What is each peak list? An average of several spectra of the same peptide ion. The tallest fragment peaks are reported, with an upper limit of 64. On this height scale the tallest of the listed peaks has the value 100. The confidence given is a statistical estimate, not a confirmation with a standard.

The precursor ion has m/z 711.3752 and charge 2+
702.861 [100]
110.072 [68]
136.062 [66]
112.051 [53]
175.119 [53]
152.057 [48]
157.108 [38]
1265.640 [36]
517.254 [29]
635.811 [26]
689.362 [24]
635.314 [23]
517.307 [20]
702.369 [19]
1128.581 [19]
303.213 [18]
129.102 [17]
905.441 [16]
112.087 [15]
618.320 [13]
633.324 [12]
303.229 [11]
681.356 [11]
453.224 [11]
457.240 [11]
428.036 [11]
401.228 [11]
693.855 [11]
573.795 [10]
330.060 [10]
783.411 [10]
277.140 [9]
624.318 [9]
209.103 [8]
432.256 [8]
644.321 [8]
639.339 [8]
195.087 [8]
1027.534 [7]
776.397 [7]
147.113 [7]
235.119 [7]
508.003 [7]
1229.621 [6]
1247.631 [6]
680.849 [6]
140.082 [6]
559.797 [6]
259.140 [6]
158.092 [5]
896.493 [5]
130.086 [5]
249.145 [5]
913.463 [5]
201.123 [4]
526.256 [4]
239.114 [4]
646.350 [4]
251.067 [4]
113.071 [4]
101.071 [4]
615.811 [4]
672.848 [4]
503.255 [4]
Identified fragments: 101.071: Imm-Q; 110.072: Imm-H; 112.087: Imm-R-NH3; 157.108: y1-H2O; 158.092: y1-NH3; 175.119: y1; 239.114: int. HT; 259.140: y2-NH3; 277.140: b2-NH3; 453.224: b7 2+; 517.254: b8 2+; 517.307: y4; 526.256: b4; 573.795: b9 2+; 615.811: b10-NH3 2+; 624.318: b10 2+; 633.324: y10 2+; 639.339: b5; 646.350: y5; 702.369: prec-H2O 2+; 702.861: prec-NH3 2+; 776.397: b6; 783.411: y6; 896.493: y7; 905.441: b7; 1027.534: y8; 1128.581: y9; 1229.621: b10-H2O; 1247.631: b10; 1265.640: y10
Top hit: RHTMIHEQITR [0.99]
Chemical formula: C59H100N22O17S
Protein: Citrate synthase (gltA, P0ABH7)
Organism: Escherichia coli
Residues whose order the peaks leave open: none

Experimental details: Species: Escherichia coli. Ion dissociation was performed by HCD.